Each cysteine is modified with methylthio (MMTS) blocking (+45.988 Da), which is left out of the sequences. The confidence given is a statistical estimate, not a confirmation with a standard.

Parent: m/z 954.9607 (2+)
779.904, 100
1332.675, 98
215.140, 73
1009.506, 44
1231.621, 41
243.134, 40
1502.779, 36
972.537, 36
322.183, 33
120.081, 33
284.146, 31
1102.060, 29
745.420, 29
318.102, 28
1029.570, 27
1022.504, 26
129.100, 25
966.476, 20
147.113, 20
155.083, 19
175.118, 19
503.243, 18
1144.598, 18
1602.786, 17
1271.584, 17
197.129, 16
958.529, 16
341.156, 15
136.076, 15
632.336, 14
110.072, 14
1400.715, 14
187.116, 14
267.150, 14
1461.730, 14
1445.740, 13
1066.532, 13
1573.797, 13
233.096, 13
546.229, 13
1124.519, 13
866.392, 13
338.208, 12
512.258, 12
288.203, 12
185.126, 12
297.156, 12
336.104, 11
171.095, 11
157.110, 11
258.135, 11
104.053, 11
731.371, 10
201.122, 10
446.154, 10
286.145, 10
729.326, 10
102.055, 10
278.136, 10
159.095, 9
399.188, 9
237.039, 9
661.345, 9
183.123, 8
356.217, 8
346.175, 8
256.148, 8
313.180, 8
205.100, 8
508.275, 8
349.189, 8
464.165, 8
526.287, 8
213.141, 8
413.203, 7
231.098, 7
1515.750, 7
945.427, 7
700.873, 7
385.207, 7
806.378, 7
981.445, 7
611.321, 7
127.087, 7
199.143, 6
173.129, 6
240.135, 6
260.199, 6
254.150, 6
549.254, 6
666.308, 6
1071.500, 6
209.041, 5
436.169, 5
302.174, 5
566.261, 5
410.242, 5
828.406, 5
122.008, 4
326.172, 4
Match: CSVAGITSDANVLTNELR (prob. 0.99)
PTMs: only the fixed ones; Elemental formula: C77H133N23O29S2; Theoretical neutral mass: 1907.9081 Da; Mass error: -0.7 ppm; Share of listed intensity explained: 26%; Backbone bonds with an ion: 13 of 17; Taxon: Gallus gallus; Observed mass: 1907.907 Da; Residues the ladder does not order: C1-S2, N11-V12, T14-E16
Peak annotations: {"y12": 1332.675, "y11": 1231.621, "y14": 1502.779, "y6": 745.420, "y9": 1029.570, "y1": 175.118, "y10": 1144.598, "y8": 958.529, "y5": 632.336, "y13": 1445.740, "y15": 1573.797, "y2": 288.203, "b3": 336.104, "y1-H2O": 157.110, "b5-H2O": 446.154, "immonium E": 102.055, "b2": 237.039, "b5": 464.165, "a2": 209.041, "a5": 436.169, "a1": 122.008}

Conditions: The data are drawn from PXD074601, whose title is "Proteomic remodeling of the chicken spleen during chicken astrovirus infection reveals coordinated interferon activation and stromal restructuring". Sample species: Gallus gallus. Experimental condition: strain: specific-pathogen-free White Leghorn; material: spleen; time: 4 days post-infection. Digestion protease: trypsin. The measurements were made on Q Exactive.